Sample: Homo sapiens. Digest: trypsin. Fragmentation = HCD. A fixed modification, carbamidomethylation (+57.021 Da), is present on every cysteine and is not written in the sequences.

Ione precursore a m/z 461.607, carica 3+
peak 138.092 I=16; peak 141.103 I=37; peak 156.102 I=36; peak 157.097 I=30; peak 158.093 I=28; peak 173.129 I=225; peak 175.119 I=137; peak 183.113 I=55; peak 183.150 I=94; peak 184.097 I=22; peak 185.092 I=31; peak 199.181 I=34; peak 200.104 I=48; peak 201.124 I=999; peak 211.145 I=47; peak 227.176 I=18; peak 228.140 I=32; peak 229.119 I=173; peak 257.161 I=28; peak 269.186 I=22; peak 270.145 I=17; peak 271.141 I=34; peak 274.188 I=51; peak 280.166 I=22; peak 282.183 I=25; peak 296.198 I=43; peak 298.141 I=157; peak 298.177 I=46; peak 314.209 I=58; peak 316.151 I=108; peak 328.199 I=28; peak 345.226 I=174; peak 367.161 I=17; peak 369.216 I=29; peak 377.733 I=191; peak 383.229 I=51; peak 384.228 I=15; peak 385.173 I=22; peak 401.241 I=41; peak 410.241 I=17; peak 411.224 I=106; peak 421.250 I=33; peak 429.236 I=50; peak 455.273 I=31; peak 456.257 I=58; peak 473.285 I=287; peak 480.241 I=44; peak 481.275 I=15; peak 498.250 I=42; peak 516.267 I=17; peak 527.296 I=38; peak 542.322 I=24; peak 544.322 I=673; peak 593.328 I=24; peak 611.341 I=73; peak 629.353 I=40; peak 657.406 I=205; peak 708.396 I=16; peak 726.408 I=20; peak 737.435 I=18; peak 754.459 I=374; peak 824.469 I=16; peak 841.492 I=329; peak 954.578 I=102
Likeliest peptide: DLSLISPLAQAVR
Probability: 99%
PTMs: none | Matched intensity: 88% | Cleavages seen: 11 of 12 | Source protein: Tumor necrosis factor (TNF, P01375) | Location: 66-78 | Protein's organism: Homo sapiens | Neutral mass: 1381.799 Da | Order not fixed by the main ion series: D1-L2
Explained peaks: 157.10 [SP-CO internal], 158.09 [y1-NH3], 175.12 [y1], 183.15 [PL-CO internal], 185.09 [SP internal], 199.18 [LI-CO internal], 200.10 [AQ internal], 201.12 [a2], 211.15 [PL internal], 227.18 [LI internal], 229.12 [b2], 257.16 [y2-NH3], 271.14 [AQA internal], 274.19 [y2], 280.17 [ISP-H2O internal], 282.18 [PLA internal], 296.20 [LSL-H2O internal], 298.14 [b3-H2O], 298.18 [ISP internal], 314.21 [LSL internal], 316.15 [b3], 328.20 [y3-NH3], 345.23 [y3], 369.22 [y7-NH3^2], 377.73 [y7^2], 384.23 [LAQA internal], 401.24 [a4], 410.24 [PLAQ internal], 411.22 [b4-H2O], 421.25 [y8^2], 429.24 [b4], 455.27 [y4-H2O], 456.26 [y4-NH3], 473.29 [y4], 481.28 [PLAQA internal], 527.30 [y5-NH3], 542.32 [b5], 544.32 [y5], 611.34 [b6-H2O], 629.35 [b6], 657.41 [y6], 708.40 [b7-H2O], 726.41 [b7], 737.44 [y7-NH3], 754.46 [y7], 824.47 [y8-NH3], 841.49 [y8], 954.58 [y9]